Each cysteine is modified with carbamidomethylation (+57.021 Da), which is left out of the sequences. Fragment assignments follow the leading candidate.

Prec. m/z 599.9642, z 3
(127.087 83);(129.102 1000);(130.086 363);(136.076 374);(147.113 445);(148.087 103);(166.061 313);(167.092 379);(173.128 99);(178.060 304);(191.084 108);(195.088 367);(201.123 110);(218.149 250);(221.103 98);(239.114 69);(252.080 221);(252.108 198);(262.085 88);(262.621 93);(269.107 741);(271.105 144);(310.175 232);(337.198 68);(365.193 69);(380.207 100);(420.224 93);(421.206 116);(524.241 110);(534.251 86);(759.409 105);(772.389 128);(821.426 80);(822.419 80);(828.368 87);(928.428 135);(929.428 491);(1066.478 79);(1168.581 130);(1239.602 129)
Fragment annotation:
- y1, 147.113
- y2, 218.149
- y7, 759.409
- y7^2, 380.207
- y10, 1168.581
- y11, 1239.602
- b2, 195.088
- b3, 252.108
- b4, 365.193
- y1-H2O, 129.102
- y1-NH3, 130.086
- y2-NH3, 201.123
- a2, 167.092
- a4, 337.198
Leading candidate: GHGLGHAFFDGREAQAK (high, 99%)
Share of listed intensity explained: 45%
Cleavages seen: 8 of 16
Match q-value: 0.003
From protein: N-acetyltransferase domain-containing protein (SAMN04488557_4083, A0A1I7NWK7)
Position in protein: 118-134
Neutral mass: 1796.871 Da
Order not fixed by the main ion series: G1-H2, G5-H6, F8-D10, G11-Q15

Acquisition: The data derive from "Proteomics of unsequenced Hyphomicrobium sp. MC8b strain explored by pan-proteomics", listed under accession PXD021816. Sample origin: Hyphomicrobium sp. MC8b. Sample details: strain: MC8b; material: cells; medium: mineral minimal medium; time: exponential phase; genome: PRJEB40967. The protein sample was treated with trypsin for digestion. Spectra from Q Exactive HF.